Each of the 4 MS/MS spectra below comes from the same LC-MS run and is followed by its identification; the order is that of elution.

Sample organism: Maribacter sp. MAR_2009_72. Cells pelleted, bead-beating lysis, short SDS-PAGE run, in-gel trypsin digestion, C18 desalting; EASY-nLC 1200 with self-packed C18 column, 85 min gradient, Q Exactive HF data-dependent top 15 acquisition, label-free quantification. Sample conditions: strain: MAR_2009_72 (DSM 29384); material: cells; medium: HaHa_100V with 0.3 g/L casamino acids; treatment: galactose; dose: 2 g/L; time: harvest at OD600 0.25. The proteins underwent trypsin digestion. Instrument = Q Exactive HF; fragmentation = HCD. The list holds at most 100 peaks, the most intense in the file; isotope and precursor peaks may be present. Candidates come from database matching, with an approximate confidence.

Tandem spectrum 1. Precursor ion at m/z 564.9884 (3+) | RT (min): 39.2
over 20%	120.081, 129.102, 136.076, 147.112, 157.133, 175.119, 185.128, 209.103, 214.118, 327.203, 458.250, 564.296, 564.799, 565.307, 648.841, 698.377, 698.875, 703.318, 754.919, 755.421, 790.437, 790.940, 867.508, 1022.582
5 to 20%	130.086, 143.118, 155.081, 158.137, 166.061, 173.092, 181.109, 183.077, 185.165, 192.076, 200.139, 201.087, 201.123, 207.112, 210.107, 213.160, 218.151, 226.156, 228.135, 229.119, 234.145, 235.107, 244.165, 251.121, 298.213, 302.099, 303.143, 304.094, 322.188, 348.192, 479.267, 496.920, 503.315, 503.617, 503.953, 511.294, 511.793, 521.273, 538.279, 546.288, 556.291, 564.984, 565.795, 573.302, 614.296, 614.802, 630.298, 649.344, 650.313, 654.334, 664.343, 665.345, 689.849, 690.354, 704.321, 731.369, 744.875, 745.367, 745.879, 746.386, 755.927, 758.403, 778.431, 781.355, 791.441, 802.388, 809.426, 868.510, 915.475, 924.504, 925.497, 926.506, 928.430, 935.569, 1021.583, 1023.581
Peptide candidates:
#1 AHIAYIPNGHIVGLSK with an M+3 precursor, 98%
Elemental formula: C78H124N22O20
Calculated monoisotopic mass: 1688.9362 Da
Identified fragments: y1-H2O = 129.102, b2 = 209.103, imm(Y) = 136.076, y1 = 147.112, y10 isotope = 1022.582, y1-NH3 = 130.086, y10 = 1021.583, y10 2+ isotope = 511.793, b3 = 322.188, a2 = 181.109, b5-H2O = 538.279, b5 = 556.291, b2 isotope = 210.107, y10 2+ = 511.294, y5 = 503.315, y2 = 234.145, y10 2nd isotope = 1023.581

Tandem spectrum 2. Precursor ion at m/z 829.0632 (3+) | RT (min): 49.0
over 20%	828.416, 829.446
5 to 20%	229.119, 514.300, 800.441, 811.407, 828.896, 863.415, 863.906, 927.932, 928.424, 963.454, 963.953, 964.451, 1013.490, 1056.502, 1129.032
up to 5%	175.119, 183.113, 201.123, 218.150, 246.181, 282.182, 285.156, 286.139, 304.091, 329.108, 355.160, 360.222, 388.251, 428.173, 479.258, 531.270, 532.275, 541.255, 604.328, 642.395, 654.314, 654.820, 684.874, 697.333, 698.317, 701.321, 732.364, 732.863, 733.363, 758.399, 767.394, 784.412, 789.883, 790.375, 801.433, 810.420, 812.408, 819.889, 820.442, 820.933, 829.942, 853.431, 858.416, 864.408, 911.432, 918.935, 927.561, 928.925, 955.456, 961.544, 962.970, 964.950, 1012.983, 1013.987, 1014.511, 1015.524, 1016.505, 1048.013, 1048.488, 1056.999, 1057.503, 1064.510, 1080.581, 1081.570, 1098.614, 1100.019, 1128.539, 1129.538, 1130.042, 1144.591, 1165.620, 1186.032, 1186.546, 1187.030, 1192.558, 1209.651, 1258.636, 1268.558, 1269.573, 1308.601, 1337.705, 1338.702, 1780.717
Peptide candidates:
#1 LDGSSVAQ[Deamidated]FDGVSRPYSNAGDNVK with an M+1 precursor, 90%
Elemental formula: C105H162N30O40
Calculated monoisotopic mass: 2483.1565 Da
Identified fragments: y18 2+ isotope = 963.953, y18 2+ = 963.454, y18 2+ 2nd isotope = 964.451, y17 2+ = 927.932, y20 2+ = 1056.502, b2 = 229.119, y19 2+ isotope = 1013.490, y22 2+ isotope = 1129.032, y16 2+ = 863.415, y14 2+ isotope = 732.863, y20 2+ isotope = 1056.999, y22 2+ = 1128.539, y20 2+ 2nd isotope = 1057.503, y19 2+ = 1012.983, y14 2+ = 732.364, y22 2+ 2nd isotope = 1129.538, y23 2+ = 1186.032, y2 = 246.181, y3 = 360.222, b3 = 286.139, y10 = 1064.510, a2 = 201.123, y21 2+ = 1100.019, y19 2+ 2nd isotope = 1013.987, y15 2+ = 789.883, y14 2+ 2nd isotope = 733.363, y22 2+ 3rd isotope = 1130.042, b4-H2O = 355.160, y17-H2O 2+ = 918.935, y18 2+ 3rd isotope = 964.950, y12 2+ = 654.314, y12 2+ isotope = 654.820, b6-H2O = 541.255

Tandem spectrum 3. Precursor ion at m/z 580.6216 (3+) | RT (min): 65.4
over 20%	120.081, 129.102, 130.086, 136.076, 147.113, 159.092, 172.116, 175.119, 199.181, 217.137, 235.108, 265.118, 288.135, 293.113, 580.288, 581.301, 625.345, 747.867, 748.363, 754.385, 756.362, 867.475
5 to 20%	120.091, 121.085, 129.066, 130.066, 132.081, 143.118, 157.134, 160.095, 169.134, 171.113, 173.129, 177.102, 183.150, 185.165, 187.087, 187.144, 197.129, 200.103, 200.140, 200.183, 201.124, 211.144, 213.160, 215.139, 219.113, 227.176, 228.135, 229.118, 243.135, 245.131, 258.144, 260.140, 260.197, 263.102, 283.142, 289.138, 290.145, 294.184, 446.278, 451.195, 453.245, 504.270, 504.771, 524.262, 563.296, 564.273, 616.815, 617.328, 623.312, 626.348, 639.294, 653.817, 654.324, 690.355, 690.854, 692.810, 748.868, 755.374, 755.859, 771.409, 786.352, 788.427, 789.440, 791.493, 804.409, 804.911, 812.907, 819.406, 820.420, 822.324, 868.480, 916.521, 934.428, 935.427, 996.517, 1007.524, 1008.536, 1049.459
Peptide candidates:
#1 MIDFSNDKDLNWLK with an M+1 precursor, 99%
Elemental formula: C78H119N19O24S
Calculated monoisotopic mass: 1737.8396 Da
Identified fragments: imm(F) = 120.081, a2 = 217.137, precursor 3+ = 580.288, y1-H2O = 129.102, imm(W) = 159.092, y1 = 147.113, y12 2+ = 747.867, y1-NH3 = 130.086, y12 2+ isotope = 748.363, y11 2+ = 690.355, y2 = 260.197, y13 2+ = 804.409, y6-NH3 = 771.409, y10 2+ = 616.815, b2 = 245.131, y11 2+ isotope = 690.854, y6 = 788.427, y13 2+ isotope = 804.911, y12 2+ 2nd isotope = 748.868, imm(F) isotope = 121.085, y7 = 916.521, imm(W) isotope = 160.095, y3 = 446.278

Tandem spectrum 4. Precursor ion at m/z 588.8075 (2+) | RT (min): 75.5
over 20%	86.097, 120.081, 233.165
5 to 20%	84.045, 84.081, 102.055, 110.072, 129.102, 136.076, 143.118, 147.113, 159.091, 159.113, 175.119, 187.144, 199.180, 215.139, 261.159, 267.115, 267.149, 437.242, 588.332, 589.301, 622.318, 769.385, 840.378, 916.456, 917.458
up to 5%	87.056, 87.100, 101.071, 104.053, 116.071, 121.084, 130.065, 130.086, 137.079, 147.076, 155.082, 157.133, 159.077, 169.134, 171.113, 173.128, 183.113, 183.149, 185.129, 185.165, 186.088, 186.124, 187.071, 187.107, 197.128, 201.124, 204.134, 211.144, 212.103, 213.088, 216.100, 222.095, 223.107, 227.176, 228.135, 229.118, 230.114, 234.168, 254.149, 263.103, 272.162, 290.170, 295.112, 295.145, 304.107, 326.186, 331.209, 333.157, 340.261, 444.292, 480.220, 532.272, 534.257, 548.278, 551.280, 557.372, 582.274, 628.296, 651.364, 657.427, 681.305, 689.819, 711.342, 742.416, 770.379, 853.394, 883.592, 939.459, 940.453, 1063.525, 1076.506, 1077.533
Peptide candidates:
#1 LFFFANFE[Methyl]K, 90%
Elemental formula: C61H81N11O13
Calculated monoisotopic mass: 1175.6015 Da
Precursor error: -0.9 ppm
Identified fragments: imm(L/I) = 86.097, imm(F) = 120.081, a2 = 233.165, y1-H2O = 129.102, b2 = 261.159, y7 = 916.456, y6 = 769.385, y1 = 147.113, imm(K-NH3) = 84.081, y5 = 622.318, int FF-CO = 267.149, y7 isotope = 917.458, y3 = 437.242, int FAN = 333.157, y4 = 551.280, int FF = 295.145, imm(L/I) isotope = 87.100, imm(F) isotope = 121.084, y1-NH3 = 130.086, imm(N) = 87.056, y2-H2O = 272.162, y4-NH3 = 534.257, a2 isotope = 234.168, int FFAN = 480.220, int AN = 186.088, y2 = 290.170, y8 2+ = 532.272, y8 = 1063.525